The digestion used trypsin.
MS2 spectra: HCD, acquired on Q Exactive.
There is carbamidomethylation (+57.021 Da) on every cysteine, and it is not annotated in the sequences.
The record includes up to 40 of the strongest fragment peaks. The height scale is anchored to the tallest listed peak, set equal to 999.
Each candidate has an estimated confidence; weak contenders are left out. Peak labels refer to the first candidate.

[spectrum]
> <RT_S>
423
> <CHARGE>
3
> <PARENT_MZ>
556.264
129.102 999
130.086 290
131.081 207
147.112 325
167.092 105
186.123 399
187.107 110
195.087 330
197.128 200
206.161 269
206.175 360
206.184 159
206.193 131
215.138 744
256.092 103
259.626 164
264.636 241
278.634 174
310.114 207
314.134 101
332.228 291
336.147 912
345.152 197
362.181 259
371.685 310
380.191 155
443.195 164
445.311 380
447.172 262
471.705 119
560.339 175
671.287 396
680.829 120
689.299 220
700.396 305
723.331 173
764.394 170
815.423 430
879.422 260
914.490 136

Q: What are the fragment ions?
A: [(129.102, "y1-H2O"), (130.086, "y1-NH3"), (147.112, "y1"), (167.092, "internal-HG-CO"), (186.123, "internal-GK"), (195.087, "internal-HG"), (215.138, "a2"), (278.634, "b5-H2O(2+)"), (310.114, "internal-GHD"), (332.228, "y3"), (336.147, "b6-H2O(2+)"), (345.152, "b6(2+)"), (362.181, "b3-H2O"), (380.191, "b3"), (443.195, "b8-H2O(2+)"), (445.311, "y4"), (447.172, "internal-HGHD"), (471.705, "b9-H2O(2+)"), (560.339, "y5"), (671.287, "b6-H2O"), (689.299, "b6"), (700.396, "y7-CH4SO"), (764.394, "y7"), (815.423, "y8-CH4SO"), (879.422, "y8"), (914.490, "y9-CH4SO")]

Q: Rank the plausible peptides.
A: EIHGHDVDGM(ox)DLGKK, probability 99%